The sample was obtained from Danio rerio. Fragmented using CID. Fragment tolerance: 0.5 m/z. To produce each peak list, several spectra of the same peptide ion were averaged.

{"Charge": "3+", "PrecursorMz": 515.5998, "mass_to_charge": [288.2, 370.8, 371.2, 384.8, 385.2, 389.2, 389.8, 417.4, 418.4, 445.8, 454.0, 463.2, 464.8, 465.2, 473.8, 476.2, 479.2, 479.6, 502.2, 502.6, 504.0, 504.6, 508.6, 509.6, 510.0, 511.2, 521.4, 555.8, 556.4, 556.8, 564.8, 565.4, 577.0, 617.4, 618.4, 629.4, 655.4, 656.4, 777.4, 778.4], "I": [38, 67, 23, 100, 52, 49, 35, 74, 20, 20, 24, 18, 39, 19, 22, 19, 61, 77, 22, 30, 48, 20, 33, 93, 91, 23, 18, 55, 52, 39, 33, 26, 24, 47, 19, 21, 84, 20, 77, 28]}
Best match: QINNQGIC[+57.0215]SLEIR
Match confidence: firm
PTMs: carbamidomethylation on C8 | Calculated mass: 1543.7777 Da | Cleavages seen: 6 of 12
Interpreted peaks:
288.2,y2
384.8,b7 2+
389.2,y6 2+
417.4,y3
418.4,y3 13C
445.8,y7 2+
464.8,b8 2+
508.6,b9 2+
509.6,precursor-H2O 3+
564.8,b10 2+
617.4,y5
618.4,y5 13C
629.4,b11 2+
655.4,b6
656.4,b6 13C
777.4,y6
778.4,y6 13C